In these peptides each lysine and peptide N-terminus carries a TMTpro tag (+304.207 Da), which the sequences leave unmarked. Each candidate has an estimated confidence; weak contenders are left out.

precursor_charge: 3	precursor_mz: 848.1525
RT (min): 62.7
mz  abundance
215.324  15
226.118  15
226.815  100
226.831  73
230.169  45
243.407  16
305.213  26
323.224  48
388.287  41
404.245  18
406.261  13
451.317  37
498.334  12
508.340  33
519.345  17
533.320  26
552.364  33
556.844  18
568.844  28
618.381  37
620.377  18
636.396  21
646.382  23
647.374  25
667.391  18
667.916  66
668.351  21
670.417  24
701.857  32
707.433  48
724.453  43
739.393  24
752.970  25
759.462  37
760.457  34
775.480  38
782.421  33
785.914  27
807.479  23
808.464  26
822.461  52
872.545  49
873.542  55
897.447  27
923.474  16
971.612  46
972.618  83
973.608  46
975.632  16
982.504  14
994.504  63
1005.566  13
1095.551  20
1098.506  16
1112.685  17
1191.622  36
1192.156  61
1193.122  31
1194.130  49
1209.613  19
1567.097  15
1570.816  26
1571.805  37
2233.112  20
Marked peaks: y1 at 451.317; y2 at 552.364; y3 at 667.391; y4 at 782.421; y5 at 897.447; y6 at 994.504; y7 at 1095.551; y13++ at 1005.566; b2 at 533.320; b5++ at 568.844; b6++ at 618.381; b7++ at 667.916; b8++ at 724.453; y8-NH3 at 1191.622; tag ion at 305.213
Candidates, best first:
#1 IDGNKVVLTPN[Deamidated]DDTK (firm)
Elemental formula: C93[13C]21H191N21[15N]6O36
Theoretical neutral mass: 2541.4472 Da
Precursor mass error: -4.5 ppm
Matched intensity: 24%
Backbone bonds with an ion: 11 of 14
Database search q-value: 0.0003
Source protein: Large ribosomal subunit protein uL6 (rplF, Q6MJ27)
Precursor neutral mass: 2541.436 Da

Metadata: The protein sample was treated with trypsin for digestion. MS/MS acquired on Orbitrap Fusion Lumos.